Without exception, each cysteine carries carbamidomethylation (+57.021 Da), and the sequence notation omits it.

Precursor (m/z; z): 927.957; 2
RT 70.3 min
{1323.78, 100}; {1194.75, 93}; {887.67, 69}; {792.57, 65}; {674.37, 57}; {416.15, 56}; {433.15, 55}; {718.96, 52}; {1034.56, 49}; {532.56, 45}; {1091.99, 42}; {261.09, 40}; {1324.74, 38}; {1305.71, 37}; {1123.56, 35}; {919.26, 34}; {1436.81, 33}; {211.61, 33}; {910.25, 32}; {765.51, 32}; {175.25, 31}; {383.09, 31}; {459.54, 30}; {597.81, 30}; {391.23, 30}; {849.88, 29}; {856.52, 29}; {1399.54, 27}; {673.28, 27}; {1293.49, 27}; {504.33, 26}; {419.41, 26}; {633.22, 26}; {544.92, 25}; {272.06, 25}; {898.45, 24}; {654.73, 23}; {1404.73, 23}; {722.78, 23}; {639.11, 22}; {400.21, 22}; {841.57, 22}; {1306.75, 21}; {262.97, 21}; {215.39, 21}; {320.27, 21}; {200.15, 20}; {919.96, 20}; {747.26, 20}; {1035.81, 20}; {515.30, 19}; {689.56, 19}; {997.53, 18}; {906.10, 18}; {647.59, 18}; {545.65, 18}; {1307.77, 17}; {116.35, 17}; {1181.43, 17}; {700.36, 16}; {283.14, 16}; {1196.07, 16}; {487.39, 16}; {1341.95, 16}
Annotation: 175.25: y1, 272.06: b3, 391.23: a4, 416.15: y3, 419.41: b4, 504.33: a5, 532.56: b5, 545.65: y4, 674.37: y5, 718.96: y11^2, 792.57: y12^2, 887.67: y7, 919.26: prec-H2O^2, 1034.56: y8, 1181.43: b10, 1194.75: y9, 1323.78: y10, 1324.74: y10 iso1, 1436.81: y11
Rank 1: VGDFIECFNVEEIKR
Confidence: 0.99
Runners-up: none found
Formula: C82H127N21O26S; Theoretical neutral mass: 1853.8982 Da; Bond coverage: 10 of 14; Protein: Translation initiation factor IF-2 (infB, A0A2N9AQR3); Residues: 973-987; Organism: Methylorubrum extorquens; Neutral mass: 1853.899 Da; Order taken from the database: V1-D3, N9-V10, I13-K14

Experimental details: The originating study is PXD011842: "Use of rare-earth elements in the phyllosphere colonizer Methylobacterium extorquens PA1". Taxon: Methylorubrum extorquens PA1. Experimental condition: strain: PA1; material: bacterial cells. Protease used: trypsin. Instrument = Orbitrap Fusion; fragmentation = HCD. Fragment m/z values are accurate only to about 0.5.